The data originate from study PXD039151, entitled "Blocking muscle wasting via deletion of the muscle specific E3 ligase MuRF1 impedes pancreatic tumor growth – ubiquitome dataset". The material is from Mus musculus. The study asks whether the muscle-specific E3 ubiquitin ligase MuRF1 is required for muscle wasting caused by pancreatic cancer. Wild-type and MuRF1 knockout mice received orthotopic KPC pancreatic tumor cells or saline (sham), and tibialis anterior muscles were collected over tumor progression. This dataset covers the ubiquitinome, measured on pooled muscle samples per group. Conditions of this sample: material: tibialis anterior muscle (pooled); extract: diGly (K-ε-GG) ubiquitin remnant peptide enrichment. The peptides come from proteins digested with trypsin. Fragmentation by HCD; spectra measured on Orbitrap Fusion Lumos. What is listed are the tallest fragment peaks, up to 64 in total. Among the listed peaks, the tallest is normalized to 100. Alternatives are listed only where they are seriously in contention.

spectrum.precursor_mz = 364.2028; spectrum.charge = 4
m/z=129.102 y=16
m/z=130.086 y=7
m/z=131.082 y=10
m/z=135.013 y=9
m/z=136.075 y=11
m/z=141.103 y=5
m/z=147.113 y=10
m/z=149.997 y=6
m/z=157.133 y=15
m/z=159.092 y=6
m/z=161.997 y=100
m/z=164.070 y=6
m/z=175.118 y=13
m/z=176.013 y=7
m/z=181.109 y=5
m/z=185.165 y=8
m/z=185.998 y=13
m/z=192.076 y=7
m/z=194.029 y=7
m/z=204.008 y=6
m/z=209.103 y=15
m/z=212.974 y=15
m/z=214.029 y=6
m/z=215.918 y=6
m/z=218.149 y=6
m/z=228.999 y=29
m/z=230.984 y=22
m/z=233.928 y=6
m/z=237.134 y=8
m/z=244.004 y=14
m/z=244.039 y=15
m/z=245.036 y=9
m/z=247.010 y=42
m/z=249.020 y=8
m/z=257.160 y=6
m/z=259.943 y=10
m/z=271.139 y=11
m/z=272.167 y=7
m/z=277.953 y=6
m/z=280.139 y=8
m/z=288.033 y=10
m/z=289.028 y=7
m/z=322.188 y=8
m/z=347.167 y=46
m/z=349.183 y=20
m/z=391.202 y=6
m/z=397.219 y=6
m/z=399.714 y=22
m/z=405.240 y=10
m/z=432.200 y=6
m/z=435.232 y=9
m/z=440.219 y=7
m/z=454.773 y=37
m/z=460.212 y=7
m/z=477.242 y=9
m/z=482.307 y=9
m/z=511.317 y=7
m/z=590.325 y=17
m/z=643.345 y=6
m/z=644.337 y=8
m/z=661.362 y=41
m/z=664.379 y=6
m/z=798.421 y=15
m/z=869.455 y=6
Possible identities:
1. AK(+114.04)SALAHALQSSR (confidence 0.99)
PTMs: a diglycine remnant of ubiquitin on K2; Chemical formula: C60H104N22O20; Explained intensity: 24%; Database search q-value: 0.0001; Species: Mus musculus; Precursor neutral mass: 1452.782 Da; Stretches of unproven order: A1-L5
Explained peaks: 175.118: y1 | 280.139: int. AHA | 322.188: int. LAH | 349.183: y3 | 391.202: y7-NH3^2 | 397.219: b7^2 | 399.714: y7^2 | 435.232: y8^2 | 460.212: y4-NH3 | 477.242: y4 | 590.325: y5 | 643.345: y6-H2O | 644.337: y6-NH3 | 661.362: y6 | 798.421: y7 | 869.455: y8